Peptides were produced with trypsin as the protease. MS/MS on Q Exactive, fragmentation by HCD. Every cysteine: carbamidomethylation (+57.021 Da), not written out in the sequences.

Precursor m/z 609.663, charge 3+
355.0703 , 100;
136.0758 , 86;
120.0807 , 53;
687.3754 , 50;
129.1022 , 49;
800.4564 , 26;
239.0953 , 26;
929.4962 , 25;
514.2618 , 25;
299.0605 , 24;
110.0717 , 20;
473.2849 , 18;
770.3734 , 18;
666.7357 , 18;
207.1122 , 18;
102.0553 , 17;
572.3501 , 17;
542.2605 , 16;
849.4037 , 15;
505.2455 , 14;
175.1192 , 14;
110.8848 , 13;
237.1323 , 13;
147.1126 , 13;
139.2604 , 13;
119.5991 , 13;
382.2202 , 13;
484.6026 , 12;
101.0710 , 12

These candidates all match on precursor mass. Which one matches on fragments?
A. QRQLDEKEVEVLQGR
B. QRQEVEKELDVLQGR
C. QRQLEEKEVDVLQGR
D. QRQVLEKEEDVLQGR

Candidate B. b and y ion matches: 7 for A, 9 for B, 4 for C and 4 for D.

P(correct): 99%
Fragment assignments: {"687.3754": "y6", "800.4564": "y7", "929.4962": "y8", "514.2618": "b8 2+", "473.2849": "y4", "770.3734": "b6", "102.0553": "immonium E", "572.3501": "y5", "542.2605": "b4", "175.1192": "y1", "101.0710": "a1"}